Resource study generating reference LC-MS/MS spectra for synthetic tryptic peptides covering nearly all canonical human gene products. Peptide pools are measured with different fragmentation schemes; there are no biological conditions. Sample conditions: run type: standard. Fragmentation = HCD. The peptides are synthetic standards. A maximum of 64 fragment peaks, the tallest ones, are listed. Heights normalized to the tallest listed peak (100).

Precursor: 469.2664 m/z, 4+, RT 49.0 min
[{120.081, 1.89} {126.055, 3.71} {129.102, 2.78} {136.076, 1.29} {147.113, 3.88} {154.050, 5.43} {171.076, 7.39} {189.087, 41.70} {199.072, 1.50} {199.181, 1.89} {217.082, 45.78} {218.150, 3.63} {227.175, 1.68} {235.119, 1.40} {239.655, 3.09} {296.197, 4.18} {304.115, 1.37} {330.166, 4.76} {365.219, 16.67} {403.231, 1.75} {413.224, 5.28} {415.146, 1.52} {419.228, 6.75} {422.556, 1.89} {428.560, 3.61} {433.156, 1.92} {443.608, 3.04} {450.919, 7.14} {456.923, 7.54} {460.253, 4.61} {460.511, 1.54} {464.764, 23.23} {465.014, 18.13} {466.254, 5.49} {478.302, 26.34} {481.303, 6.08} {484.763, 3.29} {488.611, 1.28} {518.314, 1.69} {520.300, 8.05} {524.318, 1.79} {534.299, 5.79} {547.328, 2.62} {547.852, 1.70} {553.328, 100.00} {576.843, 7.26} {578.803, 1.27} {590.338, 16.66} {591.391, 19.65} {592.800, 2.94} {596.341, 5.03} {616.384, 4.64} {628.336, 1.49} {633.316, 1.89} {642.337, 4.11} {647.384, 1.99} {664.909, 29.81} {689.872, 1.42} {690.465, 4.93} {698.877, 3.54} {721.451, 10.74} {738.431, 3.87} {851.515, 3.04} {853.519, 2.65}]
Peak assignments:
147.11	y1 +K
218.15	y2 +A
365.22	y3 +F
478.30	y4 +L
239.66	y4++
591.39	y5 +L
296.20	y5++
853.52	y7 +YV
547.85	y9++ +KL
616.38	y10++ +H
664.91	y11++ +P
443.61	y11+++
721.45	y12++ +L
481.30	y12+++
524.32	y13+++ +E
553.33	y14+++ +S
596.34	y15+++ +E
217.08	b2 +SE
304.12	b3 +S
433.16	b4 +E
592.80	b10++
642.34	b11++ +V
428.56	b11+++
698.88	b12++ +L
466.25	b12+++
129.10	y1-H2O
199.07	b2-H2O
415.15	b4-H2O
689.87	b12-H2O++
189.09	a2
464.76	parent-H2O++++
465.01	parent-NH3++++
199.18	internal LL-CO
227.18	internal LL
235.12	internal PH
330.17	internal SEL
738.43	internal PHKLYV
120.08	immonium F
136.08	immonium Y
Best candidate: SESELPHKLYVLLFAK
Probability: 0.99
Elemental formula: C89H140N20O24
Precursor mass error: +0.8 ppm
Backbone bonds with an ion: 14 of 15
Measured neutral mass: 1873.036 Da